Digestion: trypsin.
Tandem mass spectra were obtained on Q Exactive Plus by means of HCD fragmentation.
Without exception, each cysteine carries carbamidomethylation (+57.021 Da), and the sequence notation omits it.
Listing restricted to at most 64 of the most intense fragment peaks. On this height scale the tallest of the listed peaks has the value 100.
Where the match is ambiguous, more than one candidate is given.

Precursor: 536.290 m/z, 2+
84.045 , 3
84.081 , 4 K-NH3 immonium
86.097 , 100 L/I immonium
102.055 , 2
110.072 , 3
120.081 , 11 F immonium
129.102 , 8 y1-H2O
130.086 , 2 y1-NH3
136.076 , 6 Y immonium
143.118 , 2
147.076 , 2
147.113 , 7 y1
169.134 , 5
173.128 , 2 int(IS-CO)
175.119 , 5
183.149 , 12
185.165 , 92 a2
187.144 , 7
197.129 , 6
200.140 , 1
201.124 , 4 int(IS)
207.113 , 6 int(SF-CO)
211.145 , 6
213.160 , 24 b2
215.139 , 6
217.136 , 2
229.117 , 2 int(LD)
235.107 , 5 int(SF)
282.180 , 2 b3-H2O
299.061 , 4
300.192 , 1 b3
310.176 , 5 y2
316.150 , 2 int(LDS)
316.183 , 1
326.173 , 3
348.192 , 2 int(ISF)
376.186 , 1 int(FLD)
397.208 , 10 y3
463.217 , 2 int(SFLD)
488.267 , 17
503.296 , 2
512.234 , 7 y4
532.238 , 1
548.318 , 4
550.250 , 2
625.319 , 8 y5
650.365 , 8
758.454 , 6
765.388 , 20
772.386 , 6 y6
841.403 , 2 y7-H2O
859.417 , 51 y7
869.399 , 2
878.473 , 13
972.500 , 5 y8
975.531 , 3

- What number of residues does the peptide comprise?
  Residues: 9.

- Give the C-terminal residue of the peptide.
  Lysine, i.e. K.

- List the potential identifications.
  1. VISFLDSYK	99%